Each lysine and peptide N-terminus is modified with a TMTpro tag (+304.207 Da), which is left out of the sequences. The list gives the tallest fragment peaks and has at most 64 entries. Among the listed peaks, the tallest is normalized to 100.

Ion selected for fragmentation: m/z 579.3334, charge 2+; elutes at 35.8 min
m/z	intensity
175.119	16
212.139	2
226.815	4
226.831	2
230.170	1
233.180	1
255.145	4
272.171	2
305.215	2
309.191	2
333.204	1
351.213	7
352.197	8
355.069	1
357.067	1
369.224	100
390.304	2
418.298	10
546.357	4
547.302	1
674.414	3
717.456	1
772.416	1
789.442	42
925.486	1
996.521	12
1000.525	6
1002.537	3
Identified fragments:
175.119	y1
272.171	y2
369.224	y3
418.298	b1
546.357	b2
674.414	b3
789.442	b4
255.145	y2-NH3
351.213	y3-H2O
352.197	y3-NH3
772.416	b4-NH3
390.304	a1
305.215	whole tag
Best candidate: LQQDPPR - 99%
PTMs: only the fixed ones
Theoretical neutral mass: 1156.6525 Da
Error: -0.2 ppm
Intensity explained: 83%
Bonds covered: 6 of 6
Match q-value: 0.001
Neutral mass: 1156.652 Da
Residues the ladder does not order: none

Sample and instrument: Digestion of the proteins employed trypsin. The experiment used Orbitrap Fusion Lumos as its mass spectrometer.